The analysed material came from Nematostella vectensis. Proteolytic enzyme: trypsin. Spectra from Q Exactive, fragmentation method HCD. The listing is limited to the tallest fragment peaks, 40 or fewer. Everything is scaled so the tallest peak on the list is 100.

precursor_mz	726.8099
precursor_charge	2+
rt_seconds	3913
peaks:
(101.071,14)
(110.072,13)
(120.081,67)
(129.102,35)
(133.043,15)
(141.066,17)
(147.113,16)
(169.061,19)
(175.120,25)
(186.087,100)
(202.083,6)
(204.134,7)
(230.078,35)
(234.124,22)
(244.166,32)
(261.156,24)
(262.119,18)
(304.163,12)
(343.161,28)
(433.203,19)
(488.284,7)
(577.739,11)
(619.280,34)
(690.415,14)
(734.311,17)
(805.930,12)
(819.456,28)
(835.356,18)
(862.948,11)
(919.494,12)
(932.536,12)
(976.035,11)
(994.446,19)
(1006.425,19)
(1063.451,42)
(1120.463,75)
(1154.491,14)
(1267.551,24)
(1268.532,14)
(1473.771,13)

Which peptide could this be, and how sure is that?
  ANFGGGNTDWEER 0.99

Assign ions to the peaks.
y1 at 175.120; y2 at 304.163; y3 at 433.203; y4 at 619.280; y5 at 734.311; y6 at 835.356; y8 at 1006.425; y9 at 1063.451; y10 at 1120.463; y11 at 1267.551; b2 at 186.087; b2-17 at 169.061; internal NF-28 at 234.124; internal NF at 262.119; imm F at 120.081

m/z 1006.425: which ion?
The peak at m/z 1006.425 is the ion y8, which here means the last 8 residues (GNTDWEER), charge 1+.